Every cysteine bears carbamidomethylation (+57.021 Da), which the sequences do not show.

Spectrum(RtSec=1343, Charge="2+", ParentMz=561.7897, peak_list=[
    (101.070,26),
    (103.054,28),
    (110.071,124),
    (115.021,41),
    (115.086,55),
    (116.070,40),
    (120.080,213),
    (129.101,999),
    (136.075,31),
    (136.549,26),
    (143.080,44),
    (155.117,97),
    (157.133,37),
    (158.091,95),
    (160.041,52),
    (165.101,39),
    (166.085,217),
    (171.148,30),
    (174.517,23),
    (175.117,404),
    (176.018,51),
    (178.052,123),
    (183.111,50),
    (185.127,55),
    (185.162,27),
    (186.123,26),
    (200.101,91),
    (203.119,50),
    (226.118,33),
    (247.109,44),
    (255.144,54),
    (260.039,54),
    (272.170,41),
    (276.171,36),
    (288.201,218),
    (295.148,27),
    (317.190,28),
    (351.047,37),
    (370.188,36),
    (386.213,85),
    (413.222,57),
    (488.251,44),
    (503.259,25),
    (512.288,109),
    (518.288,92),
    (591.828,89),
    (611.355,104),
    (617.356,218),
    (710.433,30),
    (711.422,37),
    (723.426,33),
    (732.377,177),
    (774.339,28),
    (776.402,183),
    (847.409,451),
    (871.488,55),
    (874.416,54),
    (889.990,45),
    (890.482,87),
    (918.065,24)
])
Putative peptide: FKDDVTEIR
Estimated probability: 99%
Formula: C49H79N13O17; Theoretical neutral mass: 1121.5717 Da; Intensity explained: 34%; Backbone bonds with an ion: 7 of 8; Protein match: Translation initiation factor IF-2 (infB, Q8CJQ8); Position in protein: 993-1001; Precursor neutral mass: 1121.565 Da
Ion assignments:
mz,ion
120.080,Imm-F
158.091,y1-NH3
175.117,y1
276.171,b2
288.201,y2
488.251,y8^2+
518.288,y4
617.356,y5
732.377,y6
847.409,y7

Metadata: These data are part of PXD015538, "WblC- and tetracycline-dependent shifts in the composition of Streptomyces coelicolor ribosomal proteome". The sample was sourced from Streptomyces coelicolor A3(2). Digestion of the proteins employed trypsin. Fragmentation was carried out by HCD, with Q Exactive as the instrument.